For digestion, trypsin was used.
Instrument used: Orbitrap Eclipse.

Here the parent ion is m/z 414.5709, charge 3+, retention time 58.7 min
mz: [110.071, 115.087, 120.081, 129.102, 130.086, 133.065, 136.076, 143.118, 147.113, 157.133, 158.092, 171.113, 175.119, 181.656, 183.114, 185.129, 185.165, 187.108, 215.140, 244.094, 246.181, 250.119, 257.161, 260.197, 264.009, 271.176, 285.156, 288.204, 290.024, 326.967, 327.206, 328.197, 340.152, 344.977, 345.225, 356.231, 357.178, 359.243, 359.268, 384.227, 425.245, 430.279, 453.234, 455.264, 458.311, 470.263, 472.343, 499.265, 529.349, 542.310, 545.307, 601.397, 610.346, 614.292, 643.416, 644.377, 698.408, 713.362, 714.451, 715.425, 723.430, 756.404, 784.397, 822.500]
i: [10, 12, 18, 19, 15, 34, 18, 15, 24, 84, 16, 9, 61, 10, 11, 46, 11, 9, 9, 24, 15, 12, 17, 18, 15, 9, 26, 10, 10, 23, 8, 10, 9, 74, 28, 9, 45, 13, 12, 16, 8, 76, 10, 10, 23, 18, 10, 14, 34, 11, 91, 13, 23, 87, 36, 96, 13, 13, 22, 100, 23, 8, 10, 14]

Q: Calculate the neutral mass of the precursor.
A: 1240.691 Da, which is the difference m/z − 1.00728 multiplied by 3.

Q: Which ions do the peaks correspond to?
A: 175.12: y1; 345.23: y3; 458.31: y4; 529.35: y5; 499.27: b5; 614.29: b6; 713.36: b7; 784.40: b8; 158.09: y1-NH3; 257.16: y2-NH3; 328.20: y3-NH3; 756.40: a8

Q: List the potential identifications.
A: RLGGDDVALAVR
Probability correct: 99%
Probably co-isolated: INELLVK, 2+, precursor 414.76. Ions: 147.11: y1; 246.18: y2; 357.18: b3; 359.27: y3; 470.26: b4; 601.40: y5